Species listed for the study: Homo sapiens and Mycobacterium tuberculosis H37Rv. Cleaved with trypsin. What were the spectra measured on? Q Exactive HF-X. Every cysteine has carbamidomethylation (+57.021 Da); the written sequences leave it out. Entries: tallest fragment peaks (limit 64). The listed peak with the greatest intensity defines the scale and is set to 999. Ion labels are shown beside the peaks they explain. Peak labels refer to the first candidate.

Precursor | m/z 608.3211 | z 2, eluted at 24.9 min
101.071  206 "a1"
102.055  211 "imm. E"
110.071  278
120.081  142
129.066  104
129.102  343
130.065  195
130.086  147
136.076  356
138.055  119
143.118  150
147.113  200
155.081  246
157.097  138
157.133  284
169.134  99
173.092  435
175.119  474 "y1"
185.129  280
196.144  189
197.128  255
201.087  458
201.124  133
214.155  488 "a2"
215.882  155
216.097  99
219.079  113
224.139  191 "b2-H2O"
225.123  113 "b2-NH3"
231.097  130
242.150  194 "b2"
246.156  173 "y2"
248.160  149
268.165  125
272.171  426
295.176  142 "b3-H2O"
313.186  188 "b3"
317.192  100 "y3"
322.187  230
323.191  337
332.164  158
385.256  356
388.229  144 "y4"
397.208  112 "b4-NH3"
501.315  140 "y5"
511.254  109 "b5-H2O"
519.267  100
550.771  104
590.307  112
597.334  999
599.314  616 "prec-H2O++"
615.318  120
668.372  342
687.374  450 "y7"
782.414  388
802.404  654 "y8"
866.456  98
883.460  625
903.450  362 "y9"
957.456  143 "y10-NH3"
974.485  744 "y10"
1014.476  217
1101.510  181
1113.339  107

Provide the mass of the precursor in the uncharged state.
Subtract 1.00728 from the m/z and multiply the result by 2: 1214.628 Da.

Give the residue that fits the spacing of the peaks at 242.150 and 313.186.
Observed 71.036, residue mass 71.037, matched to alanine (A).

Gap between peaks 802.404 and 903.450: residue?
The separation is 101.046, consistent with threonine (T) at residue mass 101.048.

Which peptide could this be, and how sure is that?
QLATN[+0.9840]GELAAAR 99%